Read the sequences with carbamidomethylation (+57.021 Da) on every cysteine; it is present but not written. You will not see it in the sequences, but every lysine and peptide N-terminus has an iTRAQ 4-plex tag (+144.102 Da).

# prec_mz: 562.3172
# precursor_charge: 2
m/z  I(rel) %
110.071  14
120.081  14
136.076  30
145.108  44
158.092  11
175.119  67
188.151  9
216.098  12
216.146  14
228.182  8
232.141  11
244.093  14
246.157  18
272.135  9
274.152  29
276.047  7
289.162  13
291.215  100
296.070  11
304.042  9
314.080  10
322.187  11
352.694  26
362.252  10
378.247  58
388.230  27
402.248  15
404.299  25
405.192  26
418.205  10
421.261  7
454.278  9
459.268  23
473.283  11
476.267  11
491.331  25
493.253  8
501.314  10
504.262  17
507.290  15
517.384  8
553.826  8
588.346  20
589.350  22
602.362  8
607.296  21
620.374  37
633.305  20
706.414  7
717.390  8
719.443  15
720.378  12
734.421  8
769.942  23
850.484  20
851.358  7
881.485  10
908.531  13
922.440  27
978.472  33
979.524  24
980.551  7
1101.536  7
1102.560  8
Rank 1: EMVELSK (99%)
Formula: C43[13C]6H86N10[15N]2O15S; Mass error: +0.0 ppm; Bonds covered: 6 of 6; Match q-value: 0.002; Source protein: Vacuolar protein-sorting-associated protein 36 (Vps36, Q91XD6); Protein positions: 190-196; Order not shown by the fragments: none
Marked peaks:
145.108: whole tag
246.157: a1
274.152: b1
291.215: y1
378.247: y2
405.192: b2
476.267: a3
491.331: y3
504.262: b3
602.362: y4-H2O
620.374: y4
633.305: b4
719.443: y5
850.484: y6

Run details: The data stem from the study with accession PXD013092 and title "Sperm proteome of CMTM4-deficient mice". The biological material was derived from Mus musculus. Conditions of this sample: material: sperm; itraq mix: Cmtm4 knockout and wild type. Enzymatic digestion was performed using trypsin. The instrument in this experiment was Q Exactive.